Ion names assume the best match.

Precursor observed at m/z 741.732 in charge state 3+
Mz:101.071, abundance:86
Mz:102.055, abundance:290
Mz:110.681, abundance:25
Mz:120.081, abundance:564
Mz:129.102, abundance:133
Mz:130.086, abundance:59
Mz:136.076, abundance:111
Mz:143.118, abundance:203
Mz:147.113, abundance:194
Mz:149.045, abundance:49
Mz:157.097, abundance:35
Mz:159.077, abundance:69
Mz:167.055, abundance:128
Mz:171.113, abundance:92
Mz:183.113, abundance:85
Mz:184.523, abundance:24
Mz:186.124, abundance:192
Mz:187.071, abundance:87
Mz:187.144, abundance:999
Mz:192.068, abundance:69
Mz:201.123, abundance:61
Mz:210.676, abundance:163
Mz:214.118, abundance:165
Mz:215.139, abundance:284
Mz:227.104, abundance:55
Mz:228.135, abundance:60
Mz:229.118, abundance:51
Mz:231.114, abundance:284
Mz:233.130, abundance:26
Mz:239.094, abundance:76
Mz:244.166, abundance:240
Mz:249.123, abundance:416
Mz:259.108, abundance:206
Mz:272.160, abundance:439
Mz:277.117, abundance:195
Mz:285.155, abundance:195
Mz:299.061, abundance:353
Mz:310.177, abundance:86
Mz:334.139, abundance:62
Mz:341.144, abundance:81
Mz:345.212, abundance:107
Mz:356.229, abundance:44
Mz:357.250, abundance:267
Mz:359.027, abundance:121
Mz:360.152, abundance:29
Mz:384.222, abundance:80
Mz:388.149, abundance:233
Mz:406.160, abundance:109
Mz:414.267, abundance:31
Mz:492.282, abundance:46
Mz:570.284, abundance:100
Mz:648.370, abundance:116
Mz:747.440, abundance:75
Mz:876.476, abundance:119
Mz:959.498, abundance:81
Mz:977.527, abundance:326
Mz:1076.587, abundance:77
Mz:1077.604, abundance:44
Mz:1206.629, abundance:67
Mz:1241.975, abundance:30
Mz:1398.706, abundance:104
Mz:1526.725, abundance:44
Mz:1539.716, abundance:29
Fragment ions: y1 (147.11); y2 (310.18); y7 (959.50); y11 (1398.71); b2 (215.14); b3 (272.16); y1-18 (129.10); y1-17 (130.09); a2 (187.14); a3 (244.17); int(VGA) (228.14); int(GIN) (285.16); int(PEN) (341.14); int(GINV) (384.22); imm. E (102.06); imm. F (120.08); imm. Y (136.08)
Proposed peptides:
1. TLGINVVGAPENVFKNPYYK | 90%
Modified residues: none
Chemical formula: C104H159N25O29
Calculated monoisotopic mass: 2222.1736 Da
Explained intensity: 43%
Protein's organism: Bacillus subtilis
Measured neutral mass: 2222.174 Da
Residues the ladder does not order: T1-L2, I4-A9, P10-V13, F14-Y18

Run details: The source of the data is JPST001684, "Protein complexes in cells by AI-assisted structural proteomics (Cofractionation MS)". Organism(s): Bacillus subtilis subsp. subtilis str. 168. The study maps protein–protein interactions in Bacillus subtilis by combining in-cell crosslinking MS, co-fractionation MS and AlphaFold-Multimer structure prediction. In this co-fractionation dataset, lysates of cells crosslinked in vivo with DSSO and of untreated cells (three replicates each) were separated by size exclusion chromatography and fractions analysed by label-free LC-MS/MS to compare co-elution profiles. B. subtilis 168 cells crosslinked in cell with DSSO or untreated, lysed, native size-exclusion co-fractionation, trypsin digestion, C18 cleanup; label-free LC-MS/MS on Q Exactive HF with Ultimate 3000, 90 min gradient; MaxQuant peak lists. Sample conditions: strain: 168. The proteins were cleaved with trypsin.